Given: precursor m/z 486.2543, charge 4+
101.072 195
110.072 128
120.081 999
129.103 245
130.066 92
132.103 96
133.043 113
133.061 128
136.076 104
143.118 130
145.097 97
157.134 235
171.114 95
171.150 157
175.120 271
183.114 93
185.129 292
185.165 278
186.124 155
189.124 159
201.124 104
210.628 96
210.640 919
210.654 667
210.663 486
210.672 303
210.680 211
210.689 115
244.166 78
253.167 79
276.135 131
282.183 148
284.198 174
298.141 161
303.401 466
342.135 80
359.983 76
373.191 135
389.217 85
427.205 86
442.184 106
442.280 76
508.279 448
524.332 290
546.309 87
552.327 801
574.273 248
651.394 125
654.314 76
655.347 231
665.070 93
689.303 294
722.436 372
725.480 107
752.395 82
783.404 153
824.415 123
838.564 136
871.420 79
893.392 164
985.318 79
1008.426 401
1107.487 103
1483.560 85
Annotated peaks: 110.072 = H immonium, 120.081 = F immonium, 175.120 = y(1), 253.167 = b(2)-NH3, 284.198 = internal VAL, 427.205 = y(3), 524.332 = a(5), 552.327 = b(5), 574.273 = y(4), 651.394 = b(6), 689.303 = y(5), 722.436 = b(7), 893.392 = y(7), 1008.426 = y(8), 1107.487 = y(9)
Candidate: LRPNAVALVDGFDFHDR, probability 0.99
Modified residues: none | Chemical formula: C87H132N26O25 | Theoretical neutral mass: 1940.9857 Da | Error: +1.2 ppm | Cleavages seen: 10 of 16 | Protein: Acyl-coenzyme A oxidase (Dmel\CG4586, Q9W3U0) | Position in protein: 614-630 | Species: Drosophila melanogaster | Order taken from the database: L1-A5, G11-F12, H15-D16

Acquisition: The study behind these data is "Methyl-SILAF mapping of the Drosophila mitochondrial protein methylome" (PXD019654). Organism(s): Drosophila melanogaster. The protease here was trypsin. These are HCD spectra.